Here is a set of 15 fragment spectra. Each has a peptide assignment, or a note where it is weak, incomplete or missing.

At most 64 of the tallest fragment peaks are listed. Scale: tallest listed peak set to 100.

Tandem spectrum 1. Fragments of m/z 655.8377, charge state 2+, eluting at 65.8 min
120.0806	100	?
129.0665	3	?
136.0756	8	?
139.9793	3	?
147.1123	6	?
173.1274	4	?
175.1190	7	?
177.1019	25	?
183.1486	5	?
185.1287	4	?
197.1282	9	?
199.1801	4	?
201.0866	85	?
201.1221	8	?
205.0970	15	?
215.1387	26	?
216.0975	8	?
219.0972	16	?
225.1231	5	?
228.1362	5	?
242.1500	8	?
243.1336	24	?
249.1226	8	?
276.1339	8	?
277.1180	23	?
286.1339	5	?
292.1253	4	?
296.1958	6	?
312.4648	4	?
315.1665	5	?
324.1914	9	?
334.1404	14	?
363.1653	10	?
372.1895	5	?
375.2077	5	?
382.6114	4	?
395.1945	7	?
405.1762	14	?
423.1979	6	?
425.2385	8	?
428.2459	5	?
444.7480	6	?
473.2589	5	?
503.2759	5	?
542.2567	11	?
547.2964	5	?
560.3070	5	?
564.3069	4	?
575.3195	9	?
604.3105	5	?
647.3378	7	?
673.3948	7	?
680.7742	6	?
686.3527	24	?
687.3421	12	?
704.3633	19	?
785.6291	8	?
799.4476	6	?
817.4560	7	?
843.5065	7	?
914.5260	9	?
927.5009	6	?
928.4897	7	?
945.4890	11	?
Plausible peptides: not identified

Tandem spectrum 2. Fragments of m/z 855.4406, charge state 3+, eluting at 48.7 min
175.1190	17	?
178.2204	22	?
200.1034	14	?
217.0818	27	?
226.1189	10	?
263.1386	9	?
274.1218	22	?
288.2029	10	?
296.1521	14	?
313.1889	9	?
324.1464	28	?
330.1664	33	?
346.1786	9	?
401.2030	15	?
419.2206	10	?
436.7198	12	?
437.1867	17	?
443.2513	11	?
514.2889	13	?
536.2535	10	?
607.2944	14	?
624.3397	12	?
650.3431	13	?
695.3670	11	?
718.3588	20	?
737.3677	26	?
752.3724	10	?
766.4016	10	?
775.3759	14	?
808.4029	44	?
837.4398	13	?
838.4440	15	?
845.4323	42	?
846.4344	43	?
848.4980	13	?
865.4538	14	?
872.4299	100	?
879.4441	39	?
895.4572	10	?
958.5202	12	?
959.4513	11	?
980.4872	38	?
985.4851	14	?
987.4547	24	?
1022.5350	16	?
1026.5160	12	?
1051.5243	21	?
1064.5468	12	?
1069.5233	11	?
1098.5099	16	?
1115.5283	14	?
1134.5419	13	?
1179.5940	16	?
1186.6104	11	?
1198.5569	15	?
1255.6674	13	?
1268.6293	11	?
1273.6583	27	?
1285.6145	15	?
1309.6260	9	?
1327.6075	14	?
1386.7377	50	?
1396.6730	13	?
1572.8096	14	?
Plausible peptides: no reliable match

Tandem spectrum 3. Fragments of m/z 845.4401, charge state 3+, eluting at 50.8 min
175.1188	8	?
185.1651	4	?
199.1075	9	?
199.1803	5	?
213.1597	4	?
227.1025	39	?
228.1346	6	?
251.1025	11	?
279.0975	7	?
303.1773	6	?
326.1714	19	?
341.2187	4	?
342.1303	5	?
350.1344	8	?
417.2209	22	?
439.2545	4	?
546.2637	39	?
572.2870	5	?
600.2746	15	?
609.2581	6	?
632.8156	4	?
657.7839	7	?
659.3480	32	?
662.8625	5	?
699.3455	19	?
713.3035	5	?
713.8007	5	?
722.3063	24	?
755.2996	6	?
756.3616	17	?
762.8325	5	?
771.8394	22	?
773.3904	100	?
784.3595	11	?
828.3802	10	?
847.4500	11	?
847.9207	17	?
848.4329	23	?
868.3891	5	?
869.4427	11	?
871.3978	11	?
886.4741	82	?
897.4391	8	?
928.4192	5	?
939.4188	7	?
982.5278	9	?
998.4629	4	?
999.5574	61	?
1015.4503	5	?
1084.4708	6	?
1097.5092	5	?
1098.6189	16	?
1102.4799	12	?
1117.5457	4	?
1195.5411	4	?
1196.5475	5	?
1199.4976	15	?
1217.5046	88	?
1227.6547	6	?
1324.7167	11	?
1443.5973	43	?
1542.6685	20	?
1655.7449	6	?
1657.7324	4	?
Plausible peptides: no confident match

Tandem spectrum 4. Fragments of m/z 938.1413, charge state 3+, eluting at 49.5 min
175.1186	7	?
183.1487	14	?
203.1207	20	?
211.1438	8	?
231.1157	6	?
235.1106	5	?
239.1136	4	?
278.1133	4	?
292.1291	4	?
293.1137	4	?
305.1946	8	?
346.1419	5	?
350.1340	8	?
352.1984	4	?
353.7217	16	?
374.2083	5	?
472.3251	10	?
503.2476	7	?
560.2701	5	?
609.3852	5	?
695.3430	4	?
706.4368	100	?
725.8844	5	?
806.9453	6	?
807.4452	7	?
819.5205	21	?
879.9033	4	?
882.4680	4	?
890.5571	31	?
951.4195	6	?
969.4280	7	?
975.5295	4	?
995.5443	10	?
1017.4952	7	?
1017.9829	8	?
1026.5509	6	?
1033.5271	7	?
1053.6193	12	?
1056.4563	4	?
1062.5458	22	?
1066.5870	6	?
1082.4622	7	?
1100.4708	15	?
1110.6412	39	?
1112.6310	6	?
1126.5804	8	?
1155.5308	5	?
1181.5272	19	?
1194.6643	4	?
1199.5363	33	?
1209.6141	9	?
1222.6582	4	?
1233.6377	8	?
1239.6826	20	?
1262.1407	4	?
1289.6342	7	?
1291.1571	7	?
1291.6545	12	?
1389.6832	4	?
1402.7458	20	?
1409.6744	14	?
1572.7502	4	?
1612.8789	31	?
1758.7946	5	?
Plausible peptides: none found

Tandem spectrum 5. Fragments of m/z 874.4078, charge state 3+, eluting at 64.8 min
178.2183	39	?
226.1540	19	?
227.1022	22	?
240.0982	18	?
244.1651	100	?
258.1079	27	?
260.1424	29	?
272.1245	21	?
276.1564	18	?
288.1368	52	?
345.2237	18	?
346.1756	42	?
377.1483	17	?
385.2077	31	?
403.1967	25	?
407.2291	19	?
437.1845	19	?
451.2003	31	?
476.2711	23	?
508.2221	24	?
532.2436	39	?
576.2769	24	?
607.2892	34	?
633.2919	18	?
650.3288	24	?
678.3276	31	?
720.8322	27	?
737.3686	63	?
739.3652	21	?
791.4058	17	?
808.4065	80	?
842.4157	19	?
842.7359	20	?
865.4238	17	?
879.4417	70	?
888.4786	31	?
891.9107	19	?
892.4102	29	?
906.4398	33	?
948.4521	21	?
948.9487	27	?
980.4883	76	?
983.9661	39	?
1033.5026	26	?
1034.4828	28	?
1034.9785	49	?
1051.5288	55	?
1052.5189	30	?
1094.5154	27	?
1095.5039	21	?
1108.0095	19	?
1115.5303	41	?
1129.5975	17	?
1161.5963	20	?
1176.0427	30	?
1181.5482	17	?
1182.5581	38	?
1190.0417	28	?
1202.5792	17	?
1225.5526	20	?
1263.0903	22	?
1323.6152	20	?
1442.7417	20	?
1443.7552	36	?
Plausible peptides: no reliable match

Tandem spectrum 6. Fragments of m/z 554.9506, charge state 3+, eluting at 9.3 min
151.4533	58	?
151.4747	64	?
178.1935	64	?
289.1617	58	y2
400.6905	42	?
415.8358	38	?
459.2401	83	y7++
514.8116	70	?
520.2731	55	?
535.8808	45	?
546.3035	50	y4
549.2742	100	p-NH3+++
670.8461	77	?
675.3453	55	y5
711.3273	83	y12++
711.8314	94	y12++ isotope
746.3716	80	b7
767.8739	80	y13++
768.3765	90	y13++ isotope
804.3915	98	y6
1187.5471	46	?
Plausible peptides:
1) KLNSTSDIEEKENR 0.95
Modifications: none; Chemical formula: C67H115N21O28; Cleavages seen: 7 of 13; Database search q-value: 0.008; Protein match: Protein phosphatase 1 regulatory subunit 12B (PPP1R12B, O60237); Residues: 501-514; Residues whose order the peaks leave open: N3-D7, K11-E12, N13-R14

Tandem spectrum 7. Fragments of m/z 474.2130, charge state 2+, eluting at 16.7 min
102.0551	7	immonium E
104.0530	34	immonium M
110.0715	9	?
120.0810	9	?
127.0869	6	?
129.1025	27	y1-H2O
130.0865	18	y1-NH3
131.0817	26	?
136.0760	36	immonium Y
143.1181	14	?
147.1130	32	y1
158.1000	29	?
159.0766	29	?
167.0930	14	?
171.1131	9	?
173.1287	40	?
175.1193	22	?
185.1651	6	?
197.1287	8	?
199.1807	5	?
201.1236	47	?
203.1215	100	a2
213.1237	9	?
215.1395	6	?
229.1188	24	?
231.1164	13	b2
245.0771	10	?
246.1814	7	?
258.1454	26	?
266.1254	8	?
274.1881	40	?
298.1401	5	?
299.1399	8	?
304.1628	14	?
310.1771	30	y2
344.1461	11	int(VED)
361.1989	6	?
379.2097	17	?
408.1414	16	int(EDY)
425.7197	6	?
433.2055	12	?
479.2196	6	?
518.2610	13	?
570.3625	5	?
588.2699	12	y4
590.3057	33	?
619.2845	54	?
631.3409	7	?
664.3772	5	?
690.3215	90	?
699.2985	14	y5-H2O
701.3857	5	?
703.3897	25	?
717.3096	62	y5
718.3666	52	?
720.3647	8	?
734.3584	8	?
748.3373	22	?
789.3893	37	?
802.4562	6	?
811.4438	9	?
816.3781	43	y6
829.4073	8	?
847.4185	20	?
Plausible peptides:
1) MVEDYYK 0.80

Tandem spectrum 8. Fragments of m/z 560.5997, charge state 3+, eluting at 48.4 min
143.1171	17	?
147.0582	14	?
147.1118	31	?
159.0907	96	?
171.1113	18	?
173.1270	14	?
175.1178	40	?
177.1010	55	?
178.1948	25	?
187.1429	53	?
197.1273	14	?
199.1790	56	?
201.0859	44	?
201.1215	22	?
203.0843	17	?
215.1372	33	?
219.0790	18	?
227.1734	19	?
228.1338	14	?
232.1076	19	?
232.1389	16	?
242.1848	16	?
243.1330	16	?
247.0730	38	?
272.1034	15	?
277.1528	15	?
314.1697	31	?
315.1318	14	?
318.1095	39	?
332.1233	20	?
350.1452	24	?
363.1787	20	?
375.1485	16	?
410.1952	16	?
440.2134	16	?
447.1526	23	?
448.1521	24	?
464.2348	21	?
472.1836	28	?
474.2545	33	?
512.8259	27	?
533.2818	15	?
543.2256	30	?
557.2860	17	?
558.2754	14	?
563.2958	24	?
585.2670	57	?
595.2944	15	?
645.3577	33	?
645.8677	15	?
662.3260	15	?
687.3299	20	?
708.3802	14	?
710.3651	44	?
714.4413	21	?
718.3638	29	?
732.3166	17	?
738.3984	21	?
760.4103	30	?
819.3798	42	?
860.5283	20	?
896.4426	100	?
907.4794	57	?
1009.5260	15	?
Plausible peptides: no confident match

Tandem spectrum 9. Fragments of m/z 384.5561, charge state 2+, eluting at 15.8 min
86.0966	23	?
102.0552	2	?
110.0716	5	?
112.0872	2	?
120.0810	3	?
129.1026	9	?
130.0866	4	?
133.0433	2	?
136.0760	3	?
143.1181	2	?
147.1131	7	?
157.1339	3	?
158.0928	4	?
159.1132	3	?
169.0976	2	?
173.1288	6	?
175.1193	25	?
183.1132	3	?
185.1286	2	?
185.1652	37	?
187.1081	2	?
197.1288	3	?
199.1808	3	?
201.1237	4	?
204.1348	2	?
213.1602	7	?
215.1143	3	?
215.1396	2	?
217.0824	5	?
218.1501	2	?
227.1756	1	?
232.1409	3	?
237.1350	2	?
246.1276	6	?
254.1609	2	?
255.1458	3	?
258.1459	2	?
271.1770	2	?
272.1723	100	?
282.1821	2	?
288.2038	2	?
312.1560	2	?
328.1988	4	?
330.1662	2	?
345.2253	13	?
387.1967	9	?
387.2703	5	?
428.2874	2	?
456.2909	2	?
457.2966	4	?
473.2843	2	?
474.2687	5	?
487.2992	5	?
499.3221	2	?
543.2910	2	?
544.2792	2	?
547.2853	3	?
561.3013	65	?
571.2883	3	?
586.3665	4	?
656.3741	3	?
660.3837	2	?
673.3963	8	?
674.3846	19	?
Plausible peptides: no peptide assigned

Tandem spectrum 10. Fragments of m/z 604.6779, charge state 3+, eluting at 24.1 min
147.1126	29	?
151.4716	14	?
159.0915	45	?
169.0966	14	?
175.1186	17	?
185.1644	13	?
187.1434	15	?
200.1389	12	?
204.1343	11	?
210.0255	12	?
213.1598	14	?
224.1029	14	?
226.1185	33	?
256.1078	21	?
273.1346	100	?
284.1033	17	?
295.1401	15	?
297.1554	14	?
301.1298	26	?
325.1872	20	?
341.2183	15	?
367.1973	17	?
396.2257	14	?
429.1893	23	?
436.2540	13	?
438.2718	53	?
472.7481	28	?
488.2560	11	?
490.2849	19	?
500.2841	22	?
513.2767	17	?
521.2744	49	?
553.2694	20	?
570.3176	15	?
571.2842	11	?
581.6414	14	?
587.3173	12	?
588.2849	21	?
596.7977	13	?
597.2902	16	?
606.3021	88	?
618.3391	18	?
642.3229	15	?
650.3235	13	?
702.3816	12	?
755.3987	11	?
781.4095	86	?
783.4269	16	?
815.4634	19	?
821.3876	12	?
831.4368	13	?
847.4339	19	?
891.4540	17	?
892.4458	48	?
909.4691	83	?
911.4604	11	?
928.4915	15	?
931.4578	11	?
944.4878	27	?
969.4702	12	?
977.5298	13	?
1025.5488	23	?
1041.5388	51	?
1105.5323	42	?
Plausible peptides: no peptide assigned

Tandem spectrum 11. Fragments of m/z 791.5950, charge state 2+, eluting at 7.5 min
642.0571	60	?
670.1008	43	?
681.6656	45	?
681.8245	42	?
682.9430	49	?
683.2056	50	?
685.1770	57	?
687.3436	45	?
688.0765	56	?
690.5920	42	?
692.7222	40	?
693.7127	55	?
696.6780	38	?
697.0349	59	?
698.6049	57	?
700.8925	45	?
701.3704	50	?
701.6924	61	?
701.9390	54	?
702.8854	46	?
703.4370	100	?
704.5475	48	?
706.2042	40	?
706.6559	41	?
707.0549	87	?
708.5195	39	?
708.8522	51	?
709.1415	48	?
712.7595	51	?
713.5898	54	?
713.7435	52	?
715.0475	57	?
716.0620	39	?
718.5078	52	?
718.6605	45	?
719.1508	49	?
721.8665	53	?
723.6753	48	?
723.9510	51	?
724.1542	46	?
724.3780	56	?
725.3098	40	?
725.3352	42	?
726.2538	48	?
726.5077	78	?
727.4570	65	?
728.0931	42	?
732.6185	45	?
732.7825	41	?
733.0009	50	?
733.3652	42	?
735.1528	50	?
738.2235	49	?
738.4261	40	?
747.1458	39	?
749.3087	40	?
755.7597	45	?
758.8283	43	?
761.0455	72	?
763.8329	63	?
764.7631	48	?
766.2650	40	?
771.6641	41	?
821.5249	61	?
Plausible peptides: none found

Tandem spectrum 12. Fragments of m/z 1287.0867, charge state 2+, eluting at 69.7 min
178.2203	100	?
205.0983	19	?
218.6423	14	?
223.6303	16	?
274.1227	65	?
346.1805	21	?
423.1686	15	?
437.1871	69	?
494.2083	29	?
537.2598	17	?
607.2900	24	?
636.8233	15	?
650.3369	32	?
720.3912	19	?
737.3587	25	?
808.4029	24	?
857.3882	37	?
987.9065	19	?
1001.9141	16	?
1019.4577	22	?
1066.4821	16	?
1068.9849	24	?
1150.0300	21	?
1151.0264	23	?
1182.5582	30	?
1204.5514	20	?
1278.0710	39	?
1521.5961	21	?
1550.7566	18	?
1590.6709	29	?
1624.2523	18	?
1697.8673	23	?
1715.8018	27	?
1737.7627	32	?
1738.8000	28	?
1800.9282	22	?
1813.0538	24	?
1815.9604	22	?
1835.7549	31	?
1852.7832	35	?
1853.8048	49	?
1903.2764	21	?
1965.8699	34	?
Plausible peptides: not identified

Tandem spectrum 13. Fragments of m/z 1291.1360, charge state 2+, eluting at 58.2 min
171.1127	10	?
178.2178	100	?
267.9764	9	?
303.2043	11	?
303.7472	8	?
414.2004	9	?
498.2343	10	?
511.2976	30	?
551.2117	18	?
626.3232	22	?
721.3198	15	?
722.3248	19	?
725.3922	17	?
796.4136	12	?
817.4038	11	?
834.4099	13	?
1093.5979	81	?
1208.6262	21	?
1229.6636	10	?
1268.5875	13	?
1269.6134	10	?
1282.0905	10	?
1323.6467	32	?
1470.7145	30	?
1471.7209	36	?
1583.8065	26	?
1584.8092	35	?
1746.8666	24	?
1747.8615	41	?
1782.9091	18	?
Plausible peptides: not identified

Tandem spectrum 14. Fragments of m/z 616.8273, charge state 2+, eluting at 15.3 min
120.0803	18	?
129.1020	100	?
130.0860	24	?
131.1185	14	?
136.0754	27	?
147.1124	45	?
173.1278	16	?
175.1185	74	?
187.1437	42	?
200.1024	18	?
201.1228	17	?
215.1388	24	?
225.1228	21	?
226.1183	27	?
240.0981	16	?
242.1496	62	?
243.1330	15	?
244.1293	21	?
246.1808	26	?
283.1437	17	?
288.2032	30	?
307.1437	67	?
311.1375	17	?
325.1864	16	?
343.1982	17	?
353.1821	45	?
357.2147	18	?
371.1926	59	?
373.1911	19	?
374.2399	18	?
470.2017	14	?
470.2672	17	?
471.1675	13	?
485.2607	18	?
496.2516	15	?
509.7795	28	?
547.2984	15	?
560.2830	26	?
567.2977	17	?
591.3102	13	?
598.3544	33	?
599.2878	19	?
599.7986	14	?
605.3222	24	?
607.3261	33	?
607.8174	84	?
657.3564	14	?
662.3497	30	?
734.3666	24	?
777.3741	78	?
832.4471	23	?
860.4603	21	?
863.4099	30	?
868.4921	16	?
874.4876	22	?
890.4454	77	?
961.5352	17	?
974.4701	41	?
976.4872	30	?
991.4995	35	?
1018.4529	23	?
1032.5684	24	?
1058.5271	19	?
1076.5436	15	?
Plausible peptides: none found

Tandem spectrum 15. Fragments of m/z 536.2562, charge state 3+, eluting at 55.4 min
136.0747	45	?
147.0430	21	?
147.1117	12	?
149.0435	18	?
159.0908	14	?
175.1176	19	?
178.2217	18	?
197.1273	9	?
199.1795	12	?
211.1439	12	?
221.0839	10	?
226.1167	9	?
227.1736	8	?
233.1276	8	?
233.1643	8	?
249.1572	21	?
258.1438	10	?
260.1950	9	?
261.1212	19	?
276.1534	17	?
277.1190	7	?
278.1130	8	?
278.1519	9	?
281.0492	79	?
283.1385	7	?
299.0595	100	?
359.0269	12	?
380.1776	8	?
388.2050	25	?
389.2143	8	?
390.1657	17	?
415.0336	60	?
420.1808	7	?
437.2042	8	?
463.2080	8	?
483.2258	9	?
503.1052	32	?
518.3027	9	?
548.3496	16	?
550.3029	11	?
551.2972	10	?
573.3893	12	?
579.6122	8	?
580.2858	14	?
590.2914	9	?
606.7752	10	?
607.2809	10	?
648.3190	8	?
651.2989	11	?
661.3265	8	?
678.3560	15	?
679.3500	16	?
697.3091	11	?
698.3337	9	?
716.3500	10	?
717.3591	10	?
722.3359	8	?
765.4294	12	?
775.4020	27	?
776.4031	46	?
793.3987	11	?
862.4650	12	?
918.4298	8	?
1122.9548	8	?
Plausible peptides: none found

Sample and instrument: Sampled organism(s): Homo sapiens. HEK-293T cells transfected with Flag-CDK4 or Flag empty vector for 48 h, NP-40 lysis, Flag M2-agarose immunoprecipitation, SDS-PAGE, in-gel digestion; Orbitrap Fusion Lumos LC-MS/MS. Recorded for this sample: strain: HEK-293T; material: cells; genotype: Flag empty vector; treatment: anti-Flag immunoprecipitation; time: 48 h after transfection; extract: Flag M2-agarose pull-down, SDS-PAGE. Enzyme: trypsin. Instrument: Orbitrap Fusion Lumos; fragmentation: HCD.